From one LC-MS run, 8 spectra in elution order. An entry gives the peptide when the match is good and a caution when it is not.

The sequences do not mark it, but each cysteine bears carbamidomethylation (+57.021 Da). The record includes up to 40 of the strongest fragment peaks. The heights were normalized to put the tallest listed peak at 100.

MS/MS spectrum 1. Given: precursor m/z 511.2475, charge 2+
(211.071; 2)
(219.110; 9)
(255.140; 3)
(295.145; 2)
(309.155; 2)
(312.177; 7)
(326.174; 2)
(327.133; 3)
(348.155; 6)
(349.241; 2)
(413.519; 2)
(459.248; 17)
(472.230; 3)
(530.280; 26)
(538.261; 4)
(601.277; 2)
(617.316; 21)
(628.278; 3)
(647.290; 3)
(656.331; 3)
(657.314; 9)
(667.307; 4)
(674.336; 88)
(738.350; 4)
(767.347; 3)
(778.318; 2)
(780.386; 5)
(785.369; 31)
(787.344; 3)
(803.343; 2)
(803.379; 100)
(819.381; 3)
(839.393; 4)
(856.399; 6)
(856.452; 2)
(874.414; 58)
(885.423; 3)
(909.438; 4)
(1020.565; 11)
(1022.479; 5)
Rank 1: unassigned

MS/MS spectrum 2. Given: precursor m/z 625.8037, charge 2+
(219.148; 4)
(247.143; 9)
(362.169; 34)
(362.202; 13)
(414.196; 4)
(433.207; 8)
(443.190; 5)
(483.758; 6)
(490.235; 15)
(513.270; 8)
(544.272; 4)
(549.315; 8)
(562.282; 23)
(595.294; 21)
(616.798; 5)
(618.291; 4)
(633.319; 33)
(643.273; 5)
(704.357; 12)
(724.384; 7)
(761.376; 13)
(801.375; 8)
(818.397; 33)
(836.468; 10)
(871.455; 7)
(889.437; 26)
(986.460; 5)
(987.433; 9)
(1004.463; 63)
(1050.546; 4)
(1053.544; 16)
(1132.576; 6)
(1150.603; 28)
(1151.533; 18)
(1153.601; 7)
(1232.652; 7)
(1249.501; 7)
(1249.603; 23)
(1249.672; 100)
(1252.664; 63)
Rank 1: unassigned

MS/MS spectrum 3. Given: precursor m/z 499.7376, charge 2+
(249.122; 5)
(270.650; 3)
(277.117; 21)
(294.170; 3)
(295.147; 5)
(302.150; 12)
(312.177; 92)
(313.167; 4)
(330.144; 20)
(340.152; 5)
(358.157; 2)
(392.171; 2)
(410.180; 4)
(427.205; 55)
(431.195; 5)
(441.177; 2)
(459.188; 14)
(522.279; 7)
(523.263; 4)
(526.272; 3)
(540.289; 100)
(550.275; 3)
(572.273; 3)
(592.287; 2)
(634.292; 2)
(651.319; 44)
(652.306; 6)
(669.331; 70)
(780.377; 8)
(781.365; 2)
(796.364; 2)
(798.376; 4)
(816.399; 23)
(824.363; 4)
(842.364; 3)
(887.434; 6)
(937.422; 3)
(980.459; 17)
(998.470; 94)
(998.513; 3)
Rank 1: no confident match

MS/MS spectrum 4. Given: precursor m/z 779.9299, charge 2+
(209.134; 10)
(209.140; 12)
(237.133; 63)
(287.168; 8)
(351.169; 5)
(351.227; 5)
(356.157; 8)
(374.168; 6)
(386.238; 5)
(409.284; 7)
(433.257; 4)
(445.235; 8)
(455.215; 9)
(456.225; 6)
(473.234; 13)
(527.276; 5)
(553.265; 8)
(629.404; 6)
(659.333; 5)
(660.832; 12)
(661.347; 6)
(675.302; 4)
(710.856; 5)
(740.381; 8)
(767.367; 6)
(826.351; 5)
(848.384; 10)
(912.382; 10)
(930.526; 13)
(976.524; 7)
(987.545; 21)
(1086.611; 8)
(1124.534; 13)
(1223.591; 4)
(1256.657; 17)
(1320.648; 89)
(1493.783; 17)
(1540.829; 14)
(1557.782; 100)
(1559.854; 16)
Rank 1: unidentified
Seems to contain ions of: HVPVLVSEDMVGM[+15.9949]K, 2+, precursor 778.89. Ions: b2 237.133, y3 351.169, b4 433.257, y8 912.382, y10 1124.534, y12 1320.648

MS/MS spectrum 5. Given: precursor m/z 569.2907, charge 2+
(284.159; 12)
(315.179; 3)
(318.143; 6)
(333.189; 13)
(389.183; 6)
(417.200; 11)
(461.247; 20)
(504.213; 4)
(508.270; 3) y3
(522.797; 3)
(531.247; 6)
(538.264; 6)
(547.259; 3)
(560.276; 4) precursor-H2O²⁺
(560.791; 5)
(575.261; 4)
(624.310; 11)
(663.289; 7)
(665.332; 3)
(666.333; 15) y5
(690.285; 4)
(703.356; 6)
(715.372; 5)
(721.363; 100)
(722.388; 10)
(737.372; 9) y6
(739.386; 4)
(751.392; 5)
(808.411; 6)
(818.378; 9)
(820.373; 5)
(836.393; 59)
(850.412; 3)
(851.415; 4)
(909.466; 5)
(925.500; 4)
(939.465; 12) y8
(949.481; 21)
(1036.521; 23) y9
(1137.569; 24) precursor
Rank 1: TPTTAASFWR
Probability correct: 80%
Probable second peptide in the scan: TSIDPYGAWK, 2+, precursor 569.28. Ions: b4 417.200, y4 461.247, y5 624.310, y6 721.363, y7 836.393, y8 949.481

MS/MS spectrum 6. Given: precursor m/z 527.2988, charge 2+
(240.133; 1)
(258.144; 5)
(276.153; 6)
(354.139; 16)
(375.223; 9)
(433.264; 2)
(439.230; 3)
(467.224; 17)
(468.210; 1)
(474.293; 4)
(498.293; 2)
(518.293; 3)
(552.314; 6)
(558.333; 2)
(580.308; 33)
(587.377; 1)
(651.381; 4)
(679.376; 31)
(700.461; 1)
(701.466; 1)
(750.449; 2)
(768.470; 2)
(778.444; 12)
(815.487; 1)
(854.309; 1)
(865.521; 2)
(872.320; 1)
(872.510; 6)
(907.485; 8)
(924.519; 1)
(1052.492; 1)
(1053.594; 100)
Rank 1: none found

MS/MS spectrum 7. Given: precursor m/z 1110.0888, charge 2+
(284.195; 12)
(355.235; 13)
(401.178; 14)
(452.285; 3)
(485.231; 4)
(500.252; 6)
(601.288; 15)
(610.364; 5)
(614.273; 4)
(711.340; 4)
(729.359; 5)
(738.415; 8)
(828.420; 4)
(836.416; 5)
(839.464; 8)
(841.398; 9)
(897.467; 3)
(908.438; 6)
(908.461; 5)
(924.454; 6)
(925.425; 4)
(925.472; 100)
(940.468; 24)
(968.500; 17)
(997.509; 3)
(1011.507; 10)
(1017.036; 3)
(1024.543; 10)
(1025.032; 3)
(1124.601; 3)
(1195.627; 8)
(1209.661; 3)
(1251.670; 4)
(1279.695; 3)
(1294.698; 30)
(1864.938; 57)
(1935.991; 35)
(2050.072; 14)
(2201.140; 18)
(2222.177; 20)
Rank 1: unassigned

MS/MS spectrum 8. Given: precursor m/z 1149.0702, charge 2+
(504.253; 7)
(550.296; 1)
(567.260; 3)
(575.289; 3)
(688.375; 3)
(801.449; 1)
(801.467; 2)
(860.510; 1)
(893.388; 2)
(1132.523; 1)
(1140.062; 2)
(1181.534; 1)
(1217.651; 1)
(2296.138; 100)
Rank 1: no reliable match

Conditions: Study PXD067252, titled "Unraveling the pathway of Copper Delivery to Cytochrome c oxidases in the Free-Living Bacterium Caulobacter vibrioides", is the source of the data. The sample was sourced from Caulobacter vibrioides NA1000. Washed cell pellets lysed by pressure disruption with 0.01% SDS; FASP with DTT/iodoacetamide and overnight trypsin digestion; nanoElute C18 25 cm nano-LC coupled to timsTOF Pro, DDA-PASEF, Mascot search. The sample: strain: NA1000; material: whole cells. Digestion of the proteins employed trypsin. Instrument used: timsTOF Pro.